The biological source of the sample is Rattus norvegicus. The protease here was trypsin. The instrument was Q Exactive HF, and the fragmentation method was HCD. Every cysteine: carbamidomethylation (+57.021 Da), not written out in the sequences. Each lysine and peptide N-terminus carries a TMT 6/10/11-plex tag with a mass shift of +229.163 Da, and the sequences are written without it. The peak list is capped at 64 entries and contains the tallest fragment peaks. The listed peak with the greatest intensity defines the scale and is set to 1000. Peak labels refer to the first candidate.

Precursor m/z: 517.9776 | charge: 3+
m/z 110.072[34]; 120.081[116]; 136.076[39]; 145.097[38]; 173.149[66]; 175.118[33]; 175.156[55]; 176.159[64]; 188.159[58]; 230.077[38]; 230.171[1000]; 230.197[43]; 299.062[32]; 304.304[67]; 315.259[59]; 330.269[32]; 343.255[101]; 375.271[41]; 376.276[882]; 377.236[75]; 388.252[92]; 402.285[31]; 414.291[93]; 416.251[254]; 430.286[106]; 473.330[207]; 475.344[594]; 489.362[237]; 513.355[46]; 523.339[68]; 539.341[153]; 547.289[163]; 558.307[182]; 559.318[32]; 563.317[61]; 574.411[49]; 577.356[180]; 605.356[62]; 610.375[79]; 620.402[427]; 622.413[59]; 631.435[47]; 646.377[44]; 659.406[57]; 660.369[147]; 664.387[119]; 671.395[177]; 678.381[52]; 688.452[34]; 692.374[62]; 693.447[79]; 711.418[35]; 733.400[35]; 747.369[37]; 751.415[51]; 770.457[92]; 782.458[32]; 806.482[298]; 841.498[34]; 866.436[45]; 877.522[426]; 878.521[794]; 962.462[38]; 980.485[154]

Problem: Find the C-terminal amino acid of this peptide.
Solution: The residue is lysine (K).

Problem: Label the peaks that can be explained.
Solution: y1 at 376.276, y2 at 539.341, y3 at 610.375, y4 at 711.418, y5 at 782.458, b3 at 558.307, b4 at 671.395, b5 at 770.457, b6 at 841.498, immonium Y at 136.076, intact tag at 230.171

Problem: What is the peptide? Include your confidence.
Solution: VNDLVATAYK (prob. 99%)

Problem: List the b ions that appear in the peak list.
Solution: b3, b4, b5 and b6.